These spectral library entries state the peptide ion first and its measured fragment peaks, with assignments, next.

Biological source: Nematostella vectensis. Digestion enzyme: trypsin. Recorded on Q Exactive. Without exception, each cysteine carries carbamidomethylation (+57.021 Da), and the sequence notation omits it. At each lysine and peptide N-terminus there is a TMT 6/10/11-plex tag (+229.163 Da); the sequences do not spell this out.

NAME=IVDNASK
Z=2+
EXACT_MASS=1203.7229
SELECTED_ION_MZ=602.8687
idx | m/z | rel_int [%] | Ion
:--- | :--- | :--- | :---
1 | 100.103 | 1 | 
2 | 110.071 | 4 | 
3 | 112.087 | 1 | 
4 | 140.047 | 1 | 
5 | 143.081 | 2 | 
6 | 158.136 | 5 | 
7 | 171.076 | 2 | 
8 | 173.149 | 1 | 
9 | 175.118 | 4 | 
10 | 176.159 | 13 | 
11 | 188.159 | 7 | 
12 | 219.146 | 1 | 
13 | 229.167 | 2 | 
14 | 229.186 | 1 | 
15 | 230.169 | 90 | tag ion
16 | 244.149 | 4 | 
17 | 248.180 | 3 | 
18 | 289.206 | 1 | 
19 | 313.242 | 1 | 
20 | 315.258 | 29 | a1+
21 | 317.201 | 2 | 
22 | 330.268 | 1 | 
23 | 342.269 | 1 | 
24 | 343.253 | 43 | b1+
25 | 345.187 | 1 | 
26 | 376.274 | 16 | y1+
27 | 408.233 | 1 | 
28 | 414.326 | 4 | a2+
29 | 442.321 | 16 | b2+
30 | 459.348 | 2 | 
31 | 463.306 | 17 | y2+
32 | 485.362 | 2 | 
33 | 491.257 | 3 | 
34 | 534.343 | 11 | y3+
35 | 557.348 | 39 | b3+
36 | 593.863 | 5 | precursor-H2O++
37 | 594.354 | 11 | precursor-NH3++
38 | 606.283 | 2 | 
39 | 630.375 | 1 | y4-H2O+
40 | 631.359 | 2 | y4-NH3+
41 | 643.396 | 2 | a4+
42 | 648.385 | 39 | y4+
43 | 671.390 | 12 | b4+
44 | 705.350 | 3 | 
45 | 714.434 | 4 | a5+
46 | 742.427 | 8 | b5+
47 | 763.412 | 21 | y5+
48 | 774.379 | 1 | 
49 | 790.418 | 3 | 
50 | 801.466 | 1 | a6+
51 | 811.447 | 1 | b6-H2O+
52 | 829.461 | 6 | b6+
53 | 844.474 | 1 | y6-H2O+
54 | 845.447 | 1 | y6-NH3+
55 | 847.469 | 5 | 
56 | 862.479 | 34 | y6+
57 | 872.457 | 1 | 
58 | 888.541 | 1 | 
59 | 890.469 | 2 | 
60 | 975.564 | 12 | 
61 | 1017.579 | 1 | 
62 | 1029.578 | 12 | 
63 | 1046.601 | 21 | 
64 | 1047.597 | 100 | 
END
Reliability: confident, 99%

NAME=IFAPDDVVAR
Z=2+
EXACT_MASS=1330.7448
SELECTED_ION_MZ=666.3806
idx | m/z | rel_int [%] | Ion
:--- | :--- | :--- | :---
1 | 101.071 | 4 | 
2 | 102.055 | 6 | 
3 | 110.071 | 46 | 
4 | 112.087 | 7 | immonium R-NH3
5 | 114.066 | 4 | 
6 | 115.086 | 3 | 
7 | 116.071 | 5 | 
8 | 120.081 | 21 | immonium F
9 | 136.075 | 8 | 
10 | 138.054 | 4 | 
11 | 144.065 | 4 | 
12 | 158.092 | 7 | y1-NH3+
13 | 175.118 | 51 | y1+
14 | 176.159 | 10 | 
15 | 186.075 | 4 | 
16 | 188.159 | 8 | 
17 | 213.086 | 4 | int. PD
18 | 227.633 | 3 | 
19 | 229.128 | 10 | y2-NH3+
20 | 230.169 | 100 | tag ion
21 | 235.117 | 3 | 
22 | 246.156 | 5 | y2+
23 | 248.180 | 17 | 
24 | 256.143 | 3 | 
25 | 270.142 | 14 | 
26 | 279.132 | 5 | 
27 | 315.258 | 26 | a1+
28 | 328.113 | 14 | int. PDD
29 | 328.195 | 4 | y3-NH3+
30 | 343.253 | 35 | b1+
31 | 345.222 | 4 | y3+
32 | 367.227 | 4 | 
33 | 376.274 | 22 | 
34 | 393.230 | 3 | 
35 | 427.182 | 7 | int. PDDV
36 | 444.292 | 43 | y4+
37 | 462.325 | 4 | a2+
38 | 482.254 | 10 | 
39 | 489.359 | 9 | 
40 | 490.321 | 18 | b2+
41 | 533.362 | 4 | a3+
42 | 539.275 | 9 | 
43 | 559.318 | 30 | y5+
44 | 561.358 | 28 | b3+
45 | 610.349 | 12 | 
46 | 617.413 | 4 | 
47 | 634.342 | 4 | 
48 | 638.343 | 11 | 
49 | 688.455 | 5 | 
50 | 733.392 | 3 | 
51 | 767.386 | 34 | 
52 | 771.397 | 16 | y7+
53 | 773.438 | 10 | b5+
54 | 842.433 | 11 | y8+
55 | 866.453 | 12 | 
56 | 888.464 | 42 | b6+
57 | 930.489 | 3 | 
58 | 987.533 | 13 | b7+
59 | 989.501 | 33 | y9+
60 | 1018.564 | 3 | 
61 | 1086.601 | 6 | b8+
62 | 1102.584 | 8 | 
63 | 1173.619 | 10 | 
64 | 1174.619 | 37 | 
END
Reliability: confident, 99%